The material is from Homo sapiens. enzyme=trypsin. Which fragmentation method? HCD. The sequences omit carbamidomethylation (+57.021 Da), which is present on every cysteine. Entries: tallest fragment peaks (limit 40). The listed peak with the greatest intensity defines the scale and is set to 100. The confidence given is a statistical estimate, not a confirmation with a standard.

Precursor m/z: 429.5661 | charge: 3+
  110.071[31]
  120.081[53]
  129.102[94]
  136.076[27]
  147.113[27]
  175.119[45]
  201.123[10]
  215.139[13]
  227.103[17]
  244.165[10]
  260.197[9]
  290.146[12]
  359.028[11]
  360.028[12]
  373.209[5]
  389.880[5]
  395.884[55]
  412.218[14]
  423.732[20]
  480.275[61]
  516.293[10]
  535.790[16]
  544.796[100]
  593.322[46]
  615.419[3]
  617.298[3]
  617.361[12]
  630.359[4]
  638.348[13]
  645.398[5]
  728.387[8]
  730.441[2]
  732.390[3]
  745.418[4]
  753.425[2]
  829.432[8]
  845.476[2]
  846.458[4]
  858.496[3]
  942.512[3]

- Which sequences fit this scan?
  TPELTWERVR
Posterior probability: 0.99
Other candidates: none found

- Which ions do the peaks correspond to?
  {"175.119": "y1", "373.209": "y5(2+)", "846.458": "y6", "423.732": "y6(2+)", "480.275": "y7(2+)", "544.796": "y8(2+)", "593.322": "y9(2+)", "395.884": "y9(3+)", "728.387": "y5-NH3", "829.432": "y6-NH3", "942.512": "y7-NH3", "535.790": "y8-H2O(2+)", "215.139": "internal LT", "227.103": "internal PE"}